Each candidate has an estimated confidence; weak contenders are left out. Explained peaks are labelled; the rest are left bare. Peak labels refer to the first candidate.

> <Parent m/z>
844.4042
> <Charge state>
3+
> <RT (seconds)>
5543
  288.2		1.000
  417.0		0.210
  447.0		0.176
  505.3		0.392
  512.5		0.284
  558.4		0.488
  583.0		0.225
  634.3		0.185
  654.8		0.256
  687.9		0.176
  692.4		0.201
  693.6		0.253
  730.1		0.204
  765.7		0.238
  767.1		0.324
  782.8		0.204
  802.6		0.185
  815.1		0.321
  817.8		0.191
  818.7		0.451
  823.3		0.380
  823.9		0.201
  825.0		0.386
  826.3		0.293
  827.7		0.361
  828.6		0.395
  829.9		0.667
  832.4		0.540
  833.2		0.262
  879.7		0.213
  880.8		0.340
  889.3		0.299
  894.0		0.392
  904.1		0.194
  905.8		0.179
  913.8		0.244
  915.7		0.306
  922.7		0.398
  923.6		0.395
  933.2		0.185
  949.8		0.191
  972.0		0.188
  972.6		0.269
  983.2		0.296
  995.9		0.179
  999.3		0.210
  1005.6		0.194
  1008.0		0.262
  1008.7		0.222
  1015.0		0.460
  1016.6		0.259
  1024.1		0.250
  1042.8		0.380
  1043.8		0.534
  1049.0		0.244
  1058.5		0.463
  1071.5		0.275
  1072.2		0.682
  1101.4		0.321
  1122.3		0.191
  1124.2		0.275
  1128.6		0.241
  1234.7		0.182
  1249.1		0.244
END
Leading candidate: no peptide assigned

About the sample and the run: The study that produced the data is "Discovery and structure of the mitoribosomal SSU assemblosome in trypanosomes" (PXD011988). Source species: Trypanosoma brucei brucei TREU927. Proteins were subjected to digestion with trypsin. Run on LTQ Orbitrap Elite. Fragment masses are of low resolution, good to about 0.5 m/z.